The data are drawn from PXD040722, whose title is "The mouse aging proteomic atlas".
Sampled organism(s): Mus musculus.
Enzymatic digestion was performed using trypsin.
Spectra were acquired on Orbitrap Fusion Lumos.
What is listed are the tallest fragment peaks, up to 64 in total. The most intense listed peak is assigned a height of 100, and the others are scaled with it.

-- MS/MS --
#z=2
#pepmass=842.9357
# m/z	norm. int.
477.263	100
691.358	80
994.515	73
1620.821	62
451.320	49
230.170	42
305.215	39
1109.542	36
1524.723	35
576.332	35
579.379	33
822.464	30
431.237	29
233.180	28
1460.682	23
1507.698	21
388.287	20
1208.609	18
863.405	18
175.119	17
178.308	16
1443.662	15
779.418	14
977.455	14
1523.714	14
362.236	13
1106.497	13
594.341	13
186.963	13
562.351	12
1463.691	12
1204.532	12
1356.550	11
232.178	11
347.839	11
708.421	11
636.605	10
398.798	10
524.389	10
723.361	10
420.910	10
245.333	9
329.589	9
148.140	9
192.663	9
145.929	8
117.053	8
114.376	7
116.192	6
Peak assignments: 305.215 [intact tag], 362.236 [b1], 451.320 [y1], 477.263 [b2], 562.351 [y2-NH3], 576.332 [b3], 579.379 [y2], 691.358 [b4], 708.421 [y3], 822.464 [y4], 863.405 [b6], 977.455 [b7], 994.515 [y6], 1106.497 [b8], 1109.542 [y7], 1208.609 [y8]
ID: [+304.2071]-GDVN[+0.9840]GDNEQK[+304.2071] (prob. 99%)
Modifications: a TMTpro tag on the N-terminus, deamidation on N4 and a TMTpro tag on K10 | Monoisotopic mass: 1683.8561 Da | Matched intensity: 52% | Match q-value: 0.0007 | Species: Mus musculus | Order not shown by the fragments: G5-D6